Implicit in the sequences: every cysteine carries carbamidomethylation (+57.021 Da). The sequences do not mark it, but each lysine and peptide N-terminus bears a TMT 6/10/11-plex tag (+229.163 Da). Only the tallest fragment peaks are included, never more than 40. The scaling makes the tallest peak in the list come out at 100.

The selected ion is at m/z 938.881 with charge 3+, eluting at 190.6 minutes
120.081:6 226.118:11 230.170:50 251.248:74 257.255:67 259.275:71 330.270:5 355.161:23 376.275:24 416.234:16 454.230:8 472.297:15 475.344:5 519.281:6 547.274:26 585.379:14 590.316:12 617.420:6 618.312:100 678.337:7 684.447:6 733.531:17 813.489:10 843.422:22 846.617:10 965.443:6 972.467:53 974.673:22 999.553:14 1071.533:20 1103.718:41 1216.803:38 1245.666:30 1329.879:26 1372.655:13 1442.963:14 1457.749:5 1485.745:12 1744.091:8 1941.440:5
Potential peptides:
1) GEMAPQEVTAELLIEQIKK, 99%
Formula: C117[13C]12H219N26[15N]3O37S | Share of listed intensity explained: 63% | Protein: adenylate kinase (MGAL_10B065799, A0A8B6BEU5) | Protein's organism: Mytilus galloprovincialis
Fragment ions:
* 226.118 = internal-PQ
* 230.170 = cleaved tag
* 355.161 = internal-PQE
* 376.275 = y1+
* 416.234 = b2+
* 454.230 = internal-PQEV
* 519.281 = a3+
* 547.274 = b3+
* 590.316 = a4+
* 618.312 = b4+
* 733.531 = y2+
* 843.422 = b6+
* 846.617 = y3+
* 972.467 = b7+
* 974.673 = y4+
* 1071.533 = b8+
* 1103.718 = y5+
* 1216.803 = y6+
* 1329.879 = y7+
* 1372.655 = b11+
* 1442.963 = y8+
* 1457.749 = a12+
* 1485.745 = b12+
* 1744.091 = y11+

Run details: Species of origin: Mytilus galloprovincialis. Sample conditions: run type: fraction series; material: gills; mixed conditions: control, solvent control (acetone) and TDCPP 10 µg/L at 7 and 28 days; extract: high pH reversed-phase peptide fraction; fraction: fraction 5. Digestion protease: trypsin. Spectra were acquired on LTQ Orbitrap Elite.